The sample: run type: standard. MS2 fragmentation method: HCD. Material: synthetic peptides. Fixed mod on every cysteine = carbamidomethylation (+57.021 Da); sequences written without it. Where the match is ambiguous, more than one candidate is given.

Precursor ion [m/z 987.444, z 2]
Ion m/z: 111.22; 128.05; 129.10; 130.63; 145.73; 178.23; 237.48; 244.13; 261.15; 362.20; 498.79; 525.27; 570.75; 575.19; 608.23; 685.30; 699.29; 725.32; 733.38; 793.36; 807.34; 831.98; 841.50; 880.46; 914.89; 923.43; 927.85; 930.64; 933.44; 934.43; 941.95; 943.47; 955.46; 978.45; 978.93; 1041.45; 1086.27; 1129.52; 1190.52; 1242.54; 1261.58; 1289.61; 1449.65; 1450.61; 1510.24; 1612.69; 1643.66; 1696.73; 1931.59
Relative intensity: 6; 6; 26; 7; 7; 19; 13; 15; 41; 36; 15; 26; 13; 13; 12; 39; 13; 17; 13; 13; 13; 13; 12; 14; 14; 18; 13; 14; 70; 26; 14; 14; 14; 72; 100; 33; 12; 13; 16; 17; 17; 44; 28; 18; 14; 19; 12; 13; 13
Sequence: AGSSSVSRGGSPCVCYTNK, very likely
Mods: only the fixed ones
Formula: C78H128N26O30S2
Monoisotopic mass: 1972.8731 Da
Matched intensity: 60%
Bond coverage: 7 of 18
Stretches of unproven order: A1-R8, G9-S11, P12-C13, N18-K19
Identified fragments: y1-H2O = 129.10; y2-NH3 = 244.13; y2 = 261.15; y3 = 362.20; y4 = 525.27; y5 = 685.30; b15 2+ = 725.32; y17-NH3 2+ = 914.89; b11 = 933.44; p-H2O 2+ = 978.45; p-NH3 2+ = 978.93; y8 = 1041.45; b13 = 1190.52; y11 = 1242.54; b14 = 1289.61; b15 = 1449.65; b16 = 1612.69; b17-NH3 = 1696.73